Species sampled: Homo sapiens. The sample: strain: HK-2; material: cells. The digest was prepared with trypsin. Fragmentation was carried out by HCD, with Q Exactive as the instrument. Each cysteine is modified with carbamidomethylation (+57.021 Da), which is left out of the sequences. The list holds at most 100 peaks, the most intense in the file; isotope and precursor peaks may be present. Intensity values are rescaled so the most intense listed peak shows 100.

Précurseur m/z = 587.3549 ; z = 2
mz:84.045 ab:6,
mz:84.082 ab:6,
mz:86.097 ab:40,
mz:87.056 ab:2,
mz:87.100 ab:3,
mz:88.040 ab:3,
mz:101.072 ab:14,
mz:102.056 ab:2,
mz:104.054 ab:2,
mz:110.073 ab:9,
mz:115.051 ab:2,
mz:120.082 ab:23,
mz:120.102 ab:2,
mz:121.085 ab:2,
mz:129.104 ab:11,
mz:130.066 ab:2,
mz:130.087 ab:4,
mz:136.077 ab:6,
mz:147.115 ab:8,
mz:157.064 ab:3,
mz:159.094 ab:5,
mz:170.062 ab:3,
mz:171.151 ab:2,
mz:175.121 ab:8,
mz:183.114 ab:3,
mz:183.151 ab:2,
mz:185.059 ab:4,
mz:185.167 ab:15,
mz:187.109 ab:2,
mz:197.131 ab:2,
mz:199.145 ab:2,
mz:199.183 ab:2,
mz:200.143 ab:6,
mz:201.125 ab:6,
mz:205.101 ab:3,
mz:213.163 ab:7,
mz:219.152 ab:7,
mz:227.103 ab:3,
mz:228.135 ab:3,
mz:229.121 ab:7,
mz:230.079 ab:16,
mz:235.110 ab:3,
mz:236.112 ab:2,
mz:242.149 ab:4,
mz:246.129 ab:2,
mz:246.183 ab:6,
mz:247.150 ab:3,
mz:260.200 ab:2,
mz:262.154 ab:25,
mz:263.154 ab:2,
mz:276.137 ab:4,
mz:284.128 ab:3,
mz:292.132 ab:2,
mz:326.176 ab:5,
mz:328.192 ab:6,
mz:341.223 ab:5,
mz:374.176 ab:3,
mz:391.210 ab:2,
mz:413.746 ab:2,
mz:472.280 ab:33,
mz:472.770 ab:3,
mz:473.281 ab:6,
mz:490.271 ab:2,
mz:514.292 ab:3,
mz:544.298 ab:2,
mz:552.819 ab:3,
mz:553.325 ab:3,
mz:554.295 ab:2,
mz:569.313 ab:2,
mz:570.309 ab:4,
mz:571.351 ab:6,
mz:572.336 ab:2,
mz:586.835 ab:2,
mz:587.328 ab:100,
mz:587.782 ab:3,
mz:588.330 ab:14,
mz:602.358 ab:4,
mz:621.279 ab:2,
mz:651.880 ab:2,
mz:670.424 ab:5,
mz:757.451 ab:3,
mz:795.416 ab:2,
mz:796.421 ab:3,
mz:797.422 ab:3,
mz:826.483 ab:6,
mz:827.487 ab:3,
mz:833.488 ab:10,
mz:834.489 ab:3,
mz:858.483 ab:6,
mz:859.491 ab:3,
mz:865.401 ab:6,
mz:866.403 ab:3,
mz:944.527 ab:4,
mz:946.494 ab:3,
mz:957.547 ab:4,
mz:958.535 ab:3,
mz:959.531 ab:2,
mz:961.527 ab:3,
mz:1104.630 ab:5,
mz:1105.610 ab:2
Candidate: VLQYVVPEVK
How sure: 0.99
Molecular formula: C56H92N12O15 | Theoretical neutral mass: 1172.6805 Da | Precursor error: +12.5 ppm | Share of listed intensity explained: 34% | Bonds covered: 7 of 9 | Source protein: Eukaryotic translation initiation factor 3 subunit A (EIF3A, Q14152) | Location: 379-388 | Residues the ladder does not order: V1-L2, P7-E8
Ion assignments: Imm-L/I (86.097); y4 (472.280); a2 (185.167); Imm-Q (101.072); y1-H2O (129.104); y7 (833.488); y1 (147.115); b2 (213.163); Imm-E-H2O (84.045); Imm-K-NH3 (84.082); Imm-Y (136.077); y4 13C (473.281); y2 (246.183); y5 (571.351); int VPE (326.176); b3 (341.223); y6 (670.424); y8-NH3 (944.527); y1-NH3 (130.087); y7 13C (834.489); Imm-L/I 13C (87.100); y8-NH3^2 (472.770); Imm-E (102.056); int QYVV (490.271)